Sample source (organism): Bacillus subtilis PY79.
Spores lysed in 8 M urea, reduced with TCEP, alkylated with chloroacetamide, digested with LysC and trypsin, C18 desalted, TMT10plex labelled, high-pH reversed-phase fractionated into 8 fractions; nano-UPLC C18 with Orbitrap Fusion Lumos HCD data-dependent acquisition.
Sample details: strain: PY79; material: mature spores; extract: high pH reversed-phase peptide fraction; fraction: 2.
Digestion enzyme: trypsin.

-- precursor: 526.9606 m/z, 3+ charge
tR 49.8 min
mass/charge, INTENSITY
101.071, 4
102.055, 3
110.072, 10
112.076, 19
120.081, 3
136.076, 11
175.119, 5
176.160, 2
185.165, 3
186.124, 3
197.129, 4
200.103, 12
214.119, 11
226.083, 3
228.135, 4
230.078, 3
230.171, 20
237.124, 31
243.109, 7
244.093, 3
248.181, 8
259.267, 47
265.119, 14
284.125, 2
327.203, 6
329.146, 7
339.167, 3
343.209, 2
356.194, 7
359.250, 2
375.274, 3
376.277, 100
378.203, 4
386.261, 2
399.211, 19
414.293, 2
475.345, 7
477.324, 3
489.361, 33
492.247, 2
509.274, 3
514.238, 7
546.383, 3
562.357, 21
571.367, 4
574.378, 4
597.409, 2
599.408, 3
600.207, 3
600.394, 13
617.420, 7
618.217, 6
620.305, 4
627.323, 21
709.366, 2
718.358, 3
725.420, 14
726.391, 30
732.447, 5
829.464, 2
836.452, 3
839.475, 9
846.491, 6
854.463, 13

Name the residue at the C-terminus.
K, lysine.

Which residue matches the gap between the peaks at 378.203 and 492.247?
Gap of 114.044 observed, consistent with residue mass 114.043 for asparagine (N).

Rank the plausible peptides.
TYINQLNDQIK[TMT6plex] [0.99]

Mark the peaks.
376.277 [y1] | 489.361 [y2] | 617.420 [y3] | 732.447 [y4] | 846.491 [y5] | 265.119 [b2] | 378.203 [b3] | 492.247 [b4] | 620.305 [b5] | 359.250 [y1-NH3] | 599.408 [y3-H2O] | 600.394 [y3-NH3] | 829.464 [y5-NH3] | 237.124 [a2] | 356.194 [internal INQ] | 101.071 [imm. Q] | 136.076 [imm. Y] | 230.171 [tag ion]